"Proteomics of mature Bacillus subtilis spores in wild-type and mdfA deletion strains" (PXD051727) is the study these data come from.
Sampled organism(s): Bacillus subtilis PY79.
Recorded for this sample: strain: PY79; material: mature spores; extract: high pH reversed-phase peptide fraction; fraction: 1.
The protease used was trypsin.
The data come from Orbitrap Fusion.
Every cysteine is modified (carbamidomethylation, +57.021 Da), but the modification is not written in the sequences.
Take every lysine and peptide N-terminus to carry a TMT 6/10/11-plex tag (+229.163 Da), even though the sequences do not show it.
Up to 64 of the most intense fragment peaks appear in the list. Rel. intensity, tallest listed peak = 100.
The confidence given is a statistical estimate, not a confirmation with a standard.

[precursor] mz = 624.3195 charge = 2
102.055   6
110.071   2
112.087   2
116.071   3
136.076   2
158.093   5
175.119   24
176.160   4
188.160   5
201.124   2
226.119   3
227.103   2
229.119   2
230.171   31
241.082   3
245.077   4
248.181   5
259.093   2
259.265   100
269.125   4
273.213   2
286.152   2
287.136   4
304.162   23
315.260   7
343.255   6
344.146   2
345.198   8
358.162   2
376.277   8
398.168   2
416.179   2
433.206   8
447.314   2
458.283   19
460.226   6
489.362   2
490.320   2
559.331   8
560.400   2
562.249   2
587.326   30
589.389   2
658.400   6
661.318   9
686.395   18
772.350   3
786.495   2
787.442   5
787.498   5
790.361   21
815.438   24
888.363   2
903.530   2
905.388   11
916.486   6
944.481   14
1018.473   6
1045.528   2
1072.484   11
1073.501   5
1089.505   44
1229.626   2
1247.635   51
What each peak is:
ion	m/z
imm(E)	102.06
imm(R-NH3)	112.09
y1-NH3	158.09
y1	175.12
internal-EV-CO	201.12
internal-EV	229.12
intact tag	230.17
internal-EE-H2O	241.08
internal-DE	245.08
internal-EE	259.09
y2-H2O	286.15
y2-NH3	287.14
y2	304.16
a1	315.26
b1	343.26
internal-DEV	344.15
internal-EVE	358.16
y3-NH3	416.18
y3	433.21
b2	458.28
a3	559.33
y4	562.25
b3	587.33
a4	658.40
y5	661.32
b4	686.40
y6-H2O	772.35
a5	787.44
y6	790.36
b5	815.44
y7-NH3	888.36
y7	905.39
a6	916.49
b6	944.48
precursor	1247.64
Proposed peptide: LDEVEEER, probability 0.99
Elemental formula: C49[13C]4H87N12[15N]O21
Monoisotopic mass: 1246.6244 Da
Error: +0.0 ppm
Intensity explained: 60%
Cleavages seen: 7 of 7
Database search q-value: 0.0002
Protein's organism: Bacillus subtilis
Measured neutral mass: 1246.624 Da
Residues the ladder does not order: none